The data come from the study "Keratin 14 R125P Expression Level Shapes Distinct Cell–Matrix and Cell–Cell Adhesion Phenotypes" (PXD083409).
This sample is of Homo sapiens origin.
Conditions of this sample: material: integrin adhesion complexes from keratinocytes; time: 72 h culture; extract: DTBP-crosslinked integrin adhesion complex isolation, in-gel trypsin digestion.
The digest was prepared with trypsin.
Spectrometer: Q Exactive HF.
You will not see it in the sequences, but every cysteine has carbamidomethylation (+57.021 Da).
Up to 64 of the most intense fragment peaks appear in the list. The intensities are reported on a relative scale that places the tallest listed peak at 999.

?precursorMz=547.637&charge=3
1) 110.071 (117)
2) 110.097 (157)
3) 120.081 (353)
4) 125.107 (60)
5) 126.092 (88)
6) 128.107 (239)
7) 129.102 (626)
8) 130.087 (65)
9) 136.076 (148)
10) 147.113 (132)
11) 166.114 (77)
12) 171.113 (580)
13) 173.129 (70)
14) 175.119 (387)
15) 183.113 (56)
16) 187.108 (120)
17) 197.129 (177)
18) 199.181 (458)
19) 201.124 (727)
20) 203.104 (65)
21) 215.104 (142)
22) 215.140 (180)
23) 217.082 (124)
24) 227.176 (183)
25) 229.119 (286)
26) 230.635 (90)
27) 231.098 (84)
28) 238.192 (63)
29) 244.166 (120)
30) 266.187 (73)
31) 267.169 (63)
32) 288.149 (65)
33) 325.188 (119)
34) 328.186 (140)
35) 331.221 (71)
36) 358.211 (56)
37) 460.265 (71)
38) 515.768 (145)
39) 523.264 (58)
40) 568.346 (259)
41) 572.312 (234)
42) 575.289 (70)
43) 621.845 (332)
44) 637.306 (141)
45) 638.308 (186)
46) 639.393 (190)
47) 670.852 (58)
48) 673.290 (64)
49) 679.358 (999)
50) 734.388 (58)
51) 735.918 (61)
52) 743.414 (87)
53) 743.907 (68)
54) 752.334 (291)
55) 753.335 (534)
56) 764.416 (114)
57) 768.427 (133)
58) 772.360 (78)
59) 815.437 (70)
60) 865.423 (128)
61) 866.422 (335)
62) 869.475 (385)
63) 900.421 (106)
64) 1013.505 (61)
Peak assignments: 175.119 is y1 +R | 331.221 is y2 +R | 166.114 is y2++ | 460.265 is y3 +E | 230.635 is y3++ | 575.289 is y4 +D | 288.149 is y4++ | 515.768 is y8++ | 572.312 is y9++ +L | 621.845 is y10++ +V | 679.358 is y11++ +D | 673.290 is y5-NH3 | 772.360 is y6-NH3 | 900.421 is y7-NH3 | 1013.505 is y8-NH3 | 266.187 is b2-H2O | 267.169 is b2-NH3 | 128.107 is a1 | 328.186 is internal DVL
What it could be:
* (ac)-LKDVLLQVDDERR - fairly high, 85%
* LK(ac)DVLLQVDDERR - very low, 5%
These differ only in where the modification sits.
Modified residues: acetylation on the N-terminus | Intensity explained: 28% | Bonds covered: 8 of 12 | Protein match: Myosin-9 (MYH9, P35579) | Protein positions: 1844-1856 | Taxon: Homo sapiens | Precursor neutral mass: 1639.889 Da | Residues whose order the peaks leave open: L1-K2, L6-D9